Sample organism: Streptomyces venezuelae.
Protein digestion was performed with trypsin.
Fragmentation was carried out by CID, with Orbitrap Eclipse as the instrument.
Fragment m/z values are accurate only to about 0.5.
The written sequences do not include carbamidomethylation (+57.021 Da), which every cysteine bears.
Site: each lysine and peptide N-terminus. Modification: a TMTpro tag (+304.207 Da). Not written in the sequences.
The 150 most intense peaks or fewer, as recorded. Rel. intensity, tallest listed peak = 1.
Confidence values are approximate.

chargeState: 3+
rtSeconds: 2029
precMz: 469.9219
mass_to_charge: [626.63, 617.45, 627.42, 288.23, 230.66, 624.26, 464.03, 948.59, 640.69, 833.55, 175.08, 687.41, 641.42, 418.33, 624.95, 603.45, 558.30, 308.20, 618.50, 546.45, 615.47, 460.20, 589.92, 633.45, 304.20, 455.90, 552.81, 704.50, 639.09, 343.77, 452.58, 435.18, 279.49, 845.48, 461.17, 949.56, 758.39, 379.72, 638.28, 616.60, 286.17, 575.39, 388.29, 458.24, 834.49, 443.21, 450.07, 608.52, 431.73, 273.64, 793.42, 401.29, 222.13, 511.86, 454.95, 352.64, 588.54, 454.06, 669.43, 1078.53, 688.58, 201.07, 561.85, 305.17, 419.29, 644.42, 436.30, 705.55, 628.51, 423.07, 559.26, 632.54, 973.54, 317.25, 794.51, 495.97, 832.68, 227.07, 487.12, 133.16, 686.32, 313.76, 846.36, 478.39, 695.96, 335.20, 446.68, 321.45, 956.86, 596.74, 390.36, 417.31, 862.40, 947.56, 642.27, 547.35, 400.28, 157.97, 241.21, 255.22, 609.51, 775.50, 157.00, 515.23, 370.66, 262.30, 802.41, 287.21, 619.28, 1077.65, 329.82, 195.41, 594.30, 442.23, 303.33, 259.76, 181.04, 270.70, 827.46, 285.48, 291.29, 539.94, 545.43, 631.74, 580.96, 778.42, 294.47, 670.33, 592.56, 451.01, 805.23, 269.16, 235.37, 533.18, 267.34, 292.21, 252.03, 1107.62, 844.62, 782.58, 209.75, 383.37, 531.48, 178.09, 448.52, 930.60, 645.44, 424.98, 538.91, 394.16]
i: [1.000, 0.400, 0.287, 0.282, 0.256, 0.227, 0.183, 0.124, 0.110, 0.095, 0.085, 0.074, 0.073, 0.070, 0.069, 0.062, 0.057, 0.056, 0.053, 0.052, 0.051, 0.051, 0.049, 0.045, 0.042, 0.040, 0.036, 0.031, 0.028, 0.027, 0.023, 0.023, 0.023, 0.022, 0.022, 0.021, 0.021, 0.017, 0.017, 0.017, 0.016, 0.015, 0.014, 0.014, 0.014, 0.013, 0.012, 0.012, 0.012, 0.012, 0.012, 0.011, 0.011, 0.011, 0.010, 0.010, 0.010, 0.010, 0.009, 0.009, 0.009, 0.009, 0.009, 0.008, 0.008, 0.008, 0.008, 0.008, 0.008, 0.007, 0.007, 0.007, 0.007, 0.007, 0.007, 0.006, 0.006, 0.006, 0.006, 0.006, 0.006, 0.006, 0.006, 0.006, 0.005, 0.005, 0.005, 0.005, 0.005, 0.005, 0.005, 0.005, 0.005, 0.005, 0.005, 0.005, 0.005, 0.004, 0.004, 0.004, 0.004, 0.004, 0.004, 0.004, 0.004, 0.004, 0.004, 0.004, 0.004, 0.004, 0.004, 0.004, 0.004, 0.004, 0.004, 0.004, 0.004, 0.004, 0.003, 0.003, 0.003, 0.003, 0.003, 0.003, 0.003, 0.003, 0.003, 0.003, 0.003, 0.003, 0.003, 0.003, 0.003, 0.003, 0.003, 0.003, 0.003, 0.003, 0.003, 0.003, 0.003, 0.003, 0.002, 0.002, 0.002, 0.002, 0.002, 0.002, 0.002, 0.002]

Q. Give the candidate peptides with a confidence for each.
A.
1. LQSAEDRER | almost certain

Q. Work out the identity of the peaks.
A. 175.08 y1, 304.20 y2, 460.20 y3, 230.66 y3²⁺, 288.23 y4²⁺, 418.33 b1, 546.45 b2, 633.45 b3, 704.50 b4, 833.55 b5, 948.59 b6, 552.81 b7²⁺, 617.45 b8²⁺, 558.30 y4-NH3, 758.39 y6-NH3, 845.48 y7-NH3, 615.47 b3-H2O, 464.03 parent-H2O³⁺, 419.29 b1 isotope, 461.17 y3 isotope, 547.35 b2 isotope, 559.26 y4-NH3 isotope, 616.60 b3-H2O isotope, 705.55 b4 isotope, 834.49 b5 isotope, 846.36 y7-NH3 isotope, 949.56 b6 isotope